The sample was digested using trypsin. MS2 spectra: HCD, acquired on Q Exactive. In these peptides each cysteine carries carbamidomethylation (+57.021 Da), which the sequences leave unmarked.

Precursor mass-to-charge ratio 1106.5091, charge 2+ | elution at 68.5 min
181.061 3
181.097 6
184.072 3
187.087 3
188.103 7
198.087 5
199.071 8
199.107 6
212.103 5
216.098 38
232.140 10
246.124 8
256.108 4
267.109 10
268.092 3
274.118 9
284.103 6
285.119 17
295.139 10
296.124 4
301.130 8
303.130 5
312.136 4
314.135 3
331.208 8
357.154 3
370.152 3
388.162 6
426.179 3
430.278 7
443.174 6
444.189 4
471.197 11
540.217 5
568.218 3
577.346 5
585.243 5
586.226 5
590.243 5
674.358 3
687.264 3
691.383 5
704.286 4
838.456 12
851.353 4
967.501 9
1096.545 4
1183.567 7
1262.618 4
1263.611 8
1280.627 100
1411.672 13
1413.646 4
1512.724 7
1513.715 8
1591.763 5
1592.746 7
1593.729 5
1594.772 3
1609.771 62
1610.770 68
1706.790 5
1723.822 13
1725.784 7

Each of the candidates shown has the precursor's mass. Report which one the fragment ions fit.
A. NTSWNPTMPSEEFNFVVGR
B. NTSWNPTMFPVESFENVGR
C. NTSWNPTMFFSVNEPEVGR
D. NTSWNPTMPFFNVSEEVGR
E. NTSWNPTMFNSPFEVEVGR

A - NTSWNPTMPSEEFNFVVGR.

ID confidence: confident
Interpreted peaks: 232.140 (y2), 331.208 (y3), 430.278 (y4), 577.346 (y5), 691.383 (y6), 838.456 (y7), 967.501 (y8), 1096.545 (y9), 1183.567 (y10), 1280.627 (y11), 1411.672 (y12), 1512.724 (y13), 1609.771 (y14), 1723.822 (y15), 216.098 (b2), 303.130 (b3), 674.358 (y6-NH3), 1262.618 (y11-H2O), 1263.611 (y11-NH3), 1591.763 (y14-H2O), 1592.746 (y14-NH3), 1706.790 (y15-NH3), 198.087 (b2-H2O), 199.071 (b2-NH3), 285.119 (b3-H2O), 471.197 (b4-H2O), 585.243 (b5-H2O), 586.226 (b5-NH3), 188.103 (a2), 181.097 (int. PT-H2O), 199.107 (int. PT), 212.103 (int. NP), 246.124 (int. SW-CO), 256.108 (int. SW-H2O), 274.118 (int. SW), 296.124 (int. PSE-H2O), 301.130 (int. WN), 314.135 (int. PSE), 370.152 (int. SWN-H2O), 388.162 (int. SWN), 443.174 (int. PSEE), 444.189 (int. NPTM), 590.243 (int. PSEEF), 704.286 (int. PSEEFN), 1513.715 (y13 isotope), 1610.770 (y14 isotope)